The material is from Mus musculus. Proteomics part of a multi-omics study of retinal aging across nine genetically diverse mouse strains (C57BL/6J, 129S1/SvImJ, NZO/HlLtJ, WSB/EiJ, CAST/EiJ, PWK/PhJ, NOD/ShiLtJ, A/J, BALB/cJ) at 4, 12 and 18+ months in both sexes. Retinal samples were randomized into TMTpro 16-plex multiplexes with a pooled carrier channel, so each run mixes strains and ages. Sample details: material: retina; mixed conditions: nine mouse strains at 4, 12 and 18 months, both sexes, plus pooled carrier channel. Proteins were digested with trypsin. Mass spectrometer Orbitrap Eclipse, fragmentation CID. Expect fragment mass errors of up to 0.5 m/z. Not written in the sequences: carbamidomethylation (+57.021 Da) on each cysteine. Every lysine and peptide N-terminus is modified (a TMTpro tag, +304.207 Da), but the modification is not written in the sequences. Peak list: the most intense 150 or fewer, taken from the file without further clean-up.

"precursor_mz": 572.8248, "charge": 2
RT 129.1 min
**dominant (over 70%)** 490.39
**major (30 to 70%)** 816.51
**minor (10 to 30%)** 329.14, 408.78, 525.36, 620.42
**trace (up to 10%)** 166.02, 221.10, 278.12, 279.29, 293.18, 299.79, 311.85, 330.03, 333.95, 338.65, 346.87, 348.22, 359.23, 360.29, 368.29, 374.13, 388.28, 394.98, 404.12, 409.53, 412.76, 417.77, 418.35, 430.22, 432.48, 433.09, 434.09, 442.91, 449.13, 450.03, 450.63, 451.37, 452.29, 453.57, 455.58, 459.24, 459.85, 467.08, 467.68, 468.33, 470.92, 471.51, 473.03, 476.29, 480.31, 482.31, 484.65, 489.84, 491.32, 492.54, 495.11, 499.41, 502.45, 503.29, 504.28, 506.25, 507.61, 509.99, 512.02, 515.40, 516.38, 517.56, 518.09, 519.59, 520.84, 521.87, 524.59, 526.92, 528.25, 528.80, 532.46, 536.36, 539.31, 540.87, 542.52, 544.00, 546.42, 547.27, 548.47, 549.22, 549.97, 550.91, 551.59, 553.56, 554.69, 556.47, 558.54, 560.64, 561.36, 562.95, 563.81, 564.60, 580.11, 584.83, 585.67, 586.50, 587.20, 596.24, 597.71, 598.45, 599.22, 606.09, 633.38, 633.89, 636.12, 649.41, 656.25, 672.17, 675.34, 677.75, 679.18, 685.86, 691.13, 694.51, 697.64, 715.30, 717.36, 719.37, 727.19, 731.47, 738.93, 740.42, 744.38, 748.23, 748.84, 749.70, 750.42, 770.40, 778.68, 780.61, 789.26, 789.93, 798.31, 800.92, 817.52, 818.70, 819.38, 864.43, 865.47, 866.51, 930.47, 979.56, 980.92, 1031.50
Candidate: IMAPVYF - firm
Mods: only the fixed ones
Elemental formula: C50[13C]7H86N8[15N]2O12S
Monoisotopic mass: 1143.6323 Da
Intensity explained: 35%
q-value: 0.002
Protein: Acid ceramidase (Asah1, Q9WV54)
Precursor neutral mass: 1143.635 Da
Peaks accounted for:
329.14,y2
525.36,y4
549.22,b2
563.81,precursor-18(2+)
620.42,b3
816.51,b5
817.52,b5 13C
979.56,b6